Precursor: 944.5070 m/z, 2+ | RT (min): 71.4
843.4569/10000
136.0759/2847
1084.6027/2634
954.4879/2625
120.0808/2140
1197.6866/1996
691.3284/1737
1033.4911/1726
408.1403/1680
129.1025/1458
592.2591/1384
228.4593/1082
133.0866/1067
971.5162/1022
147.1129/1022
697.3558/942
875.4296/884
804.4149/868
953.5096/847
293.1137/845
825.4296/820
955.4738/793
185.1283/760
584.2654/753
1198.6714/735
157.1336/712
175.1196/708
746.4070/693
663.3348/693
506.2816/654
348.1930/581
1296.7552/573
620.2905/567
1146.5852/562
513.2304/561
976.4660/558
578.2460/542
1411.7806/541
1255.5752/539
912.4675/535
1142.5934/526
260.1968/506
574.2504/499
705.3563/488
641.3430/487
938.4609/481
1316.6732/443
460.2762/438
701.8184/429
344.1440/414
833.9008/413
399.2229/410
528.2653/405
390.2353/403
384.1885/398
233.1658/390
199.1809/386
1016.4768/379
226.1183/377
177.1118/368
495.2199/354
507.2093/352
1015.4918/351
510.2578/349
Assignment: ALYEDVILQPGTQEALK
Certainty: 0.99
Mods: none
Calculated monoisotopic mass: 1886.9989 Da
Mass error: +0.3 ppm
Matched intensity: 64%
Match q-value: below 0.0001
Source protein: E1A-binding protein p400 (EP400, Q96L91)
Location: 1334-1350
Protein's organism: Homo sapiens
What each peak is:
843.4569  y8
136.0759  imm Y
1084.6027  y10
954.4879  y9-NH3
1197.6866  y11
691.3284  b6
408.1403  int. YED
129.1025  y1-H2O
592.2591  b5
971.5162  y9
147.1129  y1
804.4149  b7
953.5096  y9-H2O
293.1137  int. YE
185.1283  b2
584.2654  int. PGTQEA
157.1336  a2
746.4070  y7
663.3348  a6
348.1930  b3
1296.7552  y12
513.2304  int. PGTQE
1411.7806  y13
260.1968  y2
574.2504  b5-H2O
460.2762  y4
344.1440  int. EDV
384.1885  int. QPGT
226.1183  int. QP
507.2093  int. YEDV

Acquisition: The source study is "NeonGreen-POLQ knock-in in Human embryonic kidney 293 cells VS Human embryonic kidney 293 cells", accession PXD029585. The biological source of the sample is Homo sapiens. Recorded for this sample: strain: HEK-293T; material: nuclear extract; extract: mNeonGreen-Trap immunoprecipitation. Enzymatic digestion was performed using trypsin. Instrument: Orbitrap Exploris 480 (fragmentation by HCD).